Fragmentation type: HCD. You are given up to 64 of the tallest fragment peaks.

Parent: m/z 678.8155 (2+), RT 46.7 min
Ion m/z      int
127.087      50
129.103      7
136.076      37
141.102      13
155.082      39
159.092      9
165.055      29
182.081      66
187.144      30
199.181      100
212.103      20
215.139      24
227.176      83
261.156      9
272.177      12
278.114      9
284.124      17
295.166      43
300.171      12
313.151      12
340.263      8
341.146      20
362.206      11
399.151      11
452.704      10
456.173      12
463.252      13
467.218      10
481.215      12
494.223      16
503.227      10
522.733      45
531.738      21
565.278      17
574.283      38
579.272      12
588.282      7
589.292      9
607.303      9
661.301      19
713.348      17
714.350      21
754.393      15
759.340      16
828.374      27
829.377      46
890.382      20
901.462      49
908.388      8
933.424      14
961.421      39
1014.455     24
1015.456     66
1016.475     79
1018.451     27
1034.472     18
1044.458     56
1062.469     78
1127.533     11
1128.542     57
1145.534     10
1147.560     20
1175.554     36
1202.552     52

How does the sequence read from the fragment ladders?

The neutral mass calculated from the precursor m/z 678.8155 and charge 2+ is 1355.616 Da.

y ladder from the C-terminus, baseline water + proton = 19.018:
y1 182.081: +163.063 = Y
y2 295.166: +113.085 = L/I
y? 754.393: +459.227 = an open gap
y? 901.462: +147.069 = F
y? 1145.534: +244.072 = a gap, perhaps D + E, or M(+15.99) + P
y? 1202.552: +57.018 = G
Subtracting the last y ion from MH+: 154.07 = a gap, perhaps G + P

b series, read from the N-terminus, beginning at a proton (1.007):
b2 155.082: +154.075 = a gap, perhaps G + P
b3 212.103: +57.021 = G
b4 341.146: +129.043 = E
b5 456.173: +115.027 = D
b7 759.340: +303.167 = a gap, perhaps F + R
b8 890.382: +131.042 = M
b9 961.421: +71.039 = A
b10 1062.469: +101.048 = T
b11 1175.554: +113.085 = L/I
Last b -> MH+ - H2O (whole peptide): 163.06 = Y

Across the two ladders, b 759.340 to the complement of y 754.393: 156.10 = R

So far the sequence reads [154.075 Da]GEDFRMATLY, with masses in place of the unread parts. L stands for leucine or isoleucine, which have the same mass.

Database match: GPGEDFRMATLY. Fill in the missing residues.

- GP: calculated 154.074, observed 154.075
Calculated mass 1355.618 Da; observed 1355.616 Da.

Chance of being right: 0.99
Matched peaks: 1062.469 = b10, 182.081 = y1, 1044.458 = b10-H2O, 1202.552 = y10, 127.087 = a2, 901.462 = y7, 522.733 = b10-H2O^2+, 295.166 = y2, 961.421 = b9, 155.082 = b2, 136.076 = Y immonium, 1175.554 = b11, 187.144 = internal-TL-CO, 215.139 = internal-TL, 531.738 = b10^2+, 1147.560 = a11, 341.146 = b4, 890.382 = b8, 212.103 = b3, 1034.472 = a10, 284.124 = internal-PGE, 759.340 = b7, 754.393 = y6, 933.424 = a9, 579.272 = b11-H2O^2+, 481.215 = b9^2+, 313.151 = a4, 456.173 = b5, 399.151 = internal-PGED, 1145.534 = y9, 588.282 = b11^2+